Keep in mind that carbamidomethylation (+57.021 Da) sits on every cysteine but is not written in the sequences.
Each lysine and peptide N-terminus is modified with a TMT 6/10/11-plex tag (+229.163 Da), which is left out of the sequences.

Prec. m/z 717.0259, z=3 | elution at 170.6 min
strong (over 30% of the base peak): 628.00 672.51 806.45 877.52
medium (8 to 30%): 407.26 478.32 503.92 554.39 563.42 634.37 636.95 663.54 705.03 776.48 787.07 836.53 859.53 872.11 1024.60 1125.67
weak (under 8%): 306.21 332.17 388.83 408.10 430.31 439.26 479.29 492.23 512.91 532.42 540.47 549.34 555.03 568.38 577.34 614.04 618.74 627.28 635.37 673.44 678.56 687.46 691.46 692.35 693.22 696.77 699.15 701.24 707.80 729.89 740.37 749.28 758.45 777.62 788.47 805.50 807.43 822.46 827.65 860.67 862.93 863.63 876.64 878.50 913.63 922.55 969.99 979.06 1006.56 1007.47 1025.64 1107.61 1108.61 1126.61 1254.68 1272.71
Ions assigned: 306.21 = y2, 407.26 = y3, 478.32 = y4, 577.34 = y5, 634.37 = y6, 691.46 = y7, 806.45 = y8, 563.42 = y11++, 687.46 = y13++, 532.42 = b3, 776.48 = b5, 672.51 = b10++, 787.07 = b13++, 836.53 = b14++, 872.11 = b15++, 922.55 = b16++, 788.47 = y8-H2O, 503.92 = y10-H2O++, 678.56 = y13-H2O++, 859.53 = b6-H2O, 827.65 = b14-H2O++, 979.06 = b17-H2O++, 628.00 = b9-H2O++ or y12-H2O++, 636.95 = y12++ or b9++, 663.54 = b10-H2O++ or b4, 877.52 = y9 or b6, 1024.60 = y10 or b7, 1125.67 = b8 or y11, 408.10 = y3 13C, 479.29 = y4 13C, 692.35 = y7 13C, 777.62 = b5 13C, 807.43 = y8 13C, 860.67 = b6-H2O 13C
Candidate: SSQMITFTFAN[Deamidated]GGVATMR (very low, 35%)

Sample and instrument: Origin (species): Homo sapiens. Protein digestion was performed with trypsin. Which instrument and fragmentation? Orbitrap Fusion Lumos and CID. The fragment scans are low resolution (about ±0.5 m/z).